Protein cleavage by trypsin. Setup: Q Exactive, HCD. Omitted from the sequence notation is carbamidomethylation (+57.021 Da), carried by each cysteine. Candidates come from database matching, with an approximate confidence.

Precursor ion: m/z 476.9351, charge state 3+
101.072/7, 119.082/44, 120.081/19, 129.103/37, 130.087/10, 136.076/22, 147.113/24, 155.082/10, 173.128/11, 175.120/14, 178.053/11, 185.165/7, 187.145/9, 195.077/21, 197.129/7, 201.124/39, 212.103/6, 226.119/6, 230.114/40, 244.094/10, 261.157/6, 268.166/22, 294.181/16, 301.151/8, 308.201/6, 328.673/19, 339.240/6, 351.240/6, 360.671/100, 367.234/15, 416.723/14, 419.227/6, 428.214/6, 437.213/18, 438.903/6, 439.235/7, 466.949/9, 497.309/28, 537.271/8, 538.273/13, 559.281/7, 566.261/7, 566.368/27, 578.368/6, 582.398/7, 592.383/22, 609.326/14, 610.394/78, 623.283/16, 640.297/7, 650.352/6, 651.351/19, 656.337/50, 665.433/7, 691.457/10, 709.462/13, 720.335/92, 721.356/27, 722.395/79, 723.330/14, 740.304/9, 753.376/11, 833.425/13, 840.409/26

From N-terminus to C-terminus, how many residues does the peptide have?
It contains 14 residues.

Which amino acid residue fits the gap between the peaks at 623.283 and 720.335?
Gap: 97.052 | Match: proline (P) | Residue mass: 97.053

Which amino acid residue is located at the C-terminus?
It is lysine (K).

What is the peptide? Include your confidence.
KTIPGLVPGM[+15.9949]SANK, probability 99%

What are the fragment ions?
129.10 -> y1-H2O, 130.09 -> y1-NH3, 147.11 -> y1, 261.16 -> y2, 268.17 -> int. IPG, 328.67 -> y7-CH4SO 2+, 360.67 -> y7 2+, 367.23 -> int. PGLV, 419.23 -> y4, 497.31 -> b5, 559.28 -> y6-CH4SO, 566.26 -> y5, 582.40 -> a6, 592.38 -> b6-H2O, 610.39 -> b6, 623.28 -> y6, 656.34 -> y7-CH4SO, 691.46 -> b7-H2O, 709.46 -> b7, 720.34 -> y7

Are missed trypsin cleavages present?
1, after K1.